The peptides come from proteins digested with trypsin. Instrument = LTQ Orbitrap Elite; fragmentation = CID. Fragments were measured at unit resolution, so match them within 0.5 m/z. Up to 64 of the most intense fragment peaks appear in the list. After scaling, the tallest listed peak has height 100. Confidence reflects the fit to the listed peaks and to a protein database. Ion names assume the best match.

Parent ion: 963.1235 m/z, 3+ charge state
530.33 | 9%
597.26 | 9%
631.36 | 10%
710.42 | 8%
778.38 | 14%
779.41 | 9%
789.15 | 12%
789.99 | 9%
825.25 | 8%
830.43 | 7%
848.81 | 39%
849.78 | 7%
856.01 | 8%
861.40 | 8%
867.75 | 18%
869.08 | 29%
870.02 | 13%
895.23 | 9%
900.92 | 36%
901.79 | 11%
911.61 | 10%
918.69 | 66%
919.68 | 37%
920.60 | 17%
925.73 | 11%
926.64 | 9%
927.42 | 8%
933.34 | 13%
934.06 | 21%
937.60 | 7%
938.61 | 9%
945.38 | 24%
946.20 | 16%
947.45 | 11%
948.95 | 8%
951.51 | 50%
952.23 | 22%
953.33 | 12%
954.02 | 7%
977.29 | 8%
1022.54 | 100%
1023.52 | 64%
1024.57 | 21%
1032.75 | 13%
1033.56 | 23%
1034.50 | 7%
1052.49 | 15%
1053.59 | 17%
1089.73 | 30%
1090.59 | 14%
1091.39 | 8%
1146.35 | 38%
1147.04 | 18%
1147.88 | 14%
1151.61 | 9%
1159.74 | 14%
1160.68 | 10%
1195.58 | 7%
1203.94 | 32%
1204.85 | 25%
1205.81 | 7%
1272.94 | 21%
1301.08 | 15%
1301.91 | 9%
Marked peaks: 530.33 is y4; 631.36 is y5; 778.38 is y6; 1022.54 is y8; 1159.74 is y9; 789.15 is y12^2+; 869.08 is y13^2+; 918.69 is y14^2+; 1032.75 is y16^2+; 1089.73 is y17^2+; 1146.35 is y18^2+; 1203.94 is y19^2+; 848.81 is y20^3+; 1301.08 is y21^2+; 867.75 is y21^3+; 900.92 is y22^3+; 597.26 is b6; 710.42 is b7; 937.60 is b9; 1052.49 is b10; 1151.61 is b11; 933.34 is b16^2+; 856.01 is b15-H2O^2+; 779.41 is y6 isotope; 1023.52 is y8 isotope; 1160.68 is y9 isotope
First choice: STVGHDLNLDVC(cam)SK(ac)C(cam)HPFFTGK(ac)QR
Match confidence: 85%
Runners-up: something unlisted (prob. 15%)
Modifications: carbamidomethylation on C12, acetylation on K14, carbamidomethylation on C15 and acetylation on K22; Chemical formula: C124H191N37O39S2; Error: -1.9 ppm; Stretches of unproven order: S1-T2, S13-C15, P17-F18, G21-R24